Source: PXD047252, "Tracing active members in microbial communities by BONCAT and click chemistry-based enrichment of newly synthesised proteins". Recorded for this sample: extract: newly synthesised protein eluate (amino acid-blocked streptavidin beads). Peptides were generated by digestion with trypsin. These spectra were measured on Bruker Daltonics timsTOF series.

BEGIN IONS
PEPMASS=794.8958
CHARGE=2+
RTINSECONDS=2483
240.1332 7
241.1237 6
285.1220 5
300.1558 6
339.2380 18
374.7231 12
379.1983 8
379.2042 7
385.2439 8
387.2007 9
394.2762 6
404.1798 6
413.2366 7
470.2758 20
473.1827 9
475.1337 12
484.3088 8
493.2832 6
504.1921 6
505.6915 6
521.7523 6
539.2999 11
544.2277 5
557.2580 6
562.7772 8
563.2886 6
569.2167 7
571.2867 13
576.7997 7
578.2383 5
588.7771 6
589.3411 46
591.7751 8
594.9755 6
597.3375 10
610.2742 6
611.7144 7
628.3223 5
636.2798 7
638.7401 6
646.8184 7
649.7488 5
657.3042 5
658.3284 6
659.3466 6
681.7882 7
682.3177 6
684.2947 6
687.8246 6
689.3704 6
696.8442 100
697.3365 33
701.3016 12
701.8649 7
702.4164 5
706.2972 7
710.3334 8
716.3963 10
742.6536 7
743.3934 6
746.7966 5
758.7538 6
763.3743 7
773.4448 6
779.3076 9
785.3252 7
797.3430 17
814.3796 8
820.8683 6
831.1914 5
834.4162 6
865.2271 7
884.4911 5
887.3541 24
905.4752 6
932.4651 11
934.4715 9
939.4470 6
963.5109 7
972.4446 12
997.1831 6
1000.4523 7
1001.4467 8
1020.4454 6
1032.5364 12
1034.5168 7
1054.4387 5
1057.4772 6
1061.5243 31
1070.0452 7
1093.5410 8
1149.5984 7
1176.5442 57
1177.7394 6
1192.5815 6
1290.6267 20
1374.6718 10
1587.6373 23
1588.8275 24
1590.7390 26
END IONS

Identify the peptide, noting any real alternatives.
- GEIIDEDDLPIKMT, 99%

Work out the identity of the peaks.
[(300.16, "b3"), (339.24, "internal-PIK"), (379.20, "y3"), (385.24, "a4"), (413.24, "b4"), (470.28, "internal-PIKM"), (475.13, "internal-DEDD"), (588.78, "y10^2"), (589.34, "y5"), (657.30, "b6"), (701.86, "y12^2"), (702.42, "y6"), (887.35, "b8"), (932.47, "y8"), (972.44, "a9"), (1000.45, "b9"), (1061.52, "y9"), (1176.54, "y10"), (1192.58, "b11-18")]

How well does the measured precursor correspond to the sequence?
The theoretical m/z is 794.8924, which gives an error of +4.3 ppm.

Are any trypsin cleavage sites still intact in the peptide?
1; cleavage was missed after K12.

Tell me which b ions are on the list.
b3, b4, b6, b8 and b9.